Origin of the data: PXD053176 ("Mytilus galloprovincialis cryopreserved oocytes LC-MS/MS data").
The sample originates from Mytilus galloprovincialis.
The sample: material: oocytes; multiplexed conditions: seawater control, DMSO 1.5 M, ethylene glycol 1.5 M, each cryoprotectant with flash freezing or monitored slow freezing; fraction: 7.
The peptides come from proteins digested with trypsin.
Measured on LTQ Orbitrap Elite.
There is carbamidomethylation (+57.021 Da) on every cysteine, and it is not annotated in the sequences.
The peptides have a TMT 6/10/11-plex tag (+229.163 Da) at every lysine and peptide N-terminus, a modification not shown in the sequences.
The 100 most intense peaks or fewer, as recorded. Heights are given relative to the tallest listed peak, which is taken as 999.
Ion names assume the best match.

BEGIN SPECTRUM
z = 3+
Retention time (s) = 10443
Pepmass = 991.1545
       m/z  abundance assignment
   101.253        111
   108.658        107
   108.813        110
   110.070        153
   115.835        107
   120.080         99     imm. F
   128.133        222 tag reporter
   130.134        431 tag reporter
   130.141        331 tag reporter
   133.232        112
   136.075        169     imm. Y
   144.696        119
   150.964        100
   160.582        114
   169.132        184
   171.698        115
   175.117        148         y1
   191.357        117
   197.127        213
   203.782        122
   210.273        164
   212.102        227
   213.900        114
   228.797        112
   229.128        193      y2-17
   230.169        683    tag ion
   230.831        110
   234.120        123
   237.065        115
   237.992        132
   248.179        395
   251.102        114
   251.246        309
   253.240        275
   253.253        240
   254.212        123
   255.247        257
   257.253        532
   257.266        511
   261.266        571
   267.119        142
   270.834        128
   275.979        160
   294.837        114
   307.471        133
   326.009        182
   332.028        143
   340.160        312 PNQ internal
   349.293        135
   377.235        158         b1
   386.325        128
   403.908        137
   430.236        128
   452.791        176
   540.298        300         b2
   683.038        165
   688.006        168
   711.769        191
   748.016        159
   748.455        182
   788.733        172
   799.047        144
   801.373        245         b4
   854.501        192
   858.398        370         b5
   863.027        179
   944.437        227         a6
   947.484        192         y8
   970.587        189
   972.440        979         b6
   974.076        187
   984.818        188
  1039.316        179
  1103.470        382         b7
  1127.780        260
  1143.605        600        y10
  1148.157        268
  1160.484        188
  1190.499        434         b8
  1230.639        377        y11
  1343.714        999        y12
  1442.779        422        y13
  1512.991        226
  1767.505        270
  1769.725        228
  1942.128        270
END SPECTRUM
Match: FYCTGNMSPNQVLSPVMLQSELAR, firm
Modified residues: only the fixed ones
Molecular formula: C126[13C]4H208N33[15N]O39S3
Theoretical neutral mass: 2970.4605 Da
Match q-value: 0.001
Source protein: Very long-chain fatty acid transport protein (MGAL_10B004776, A0A8B6EA75)
Position in protein: 227-250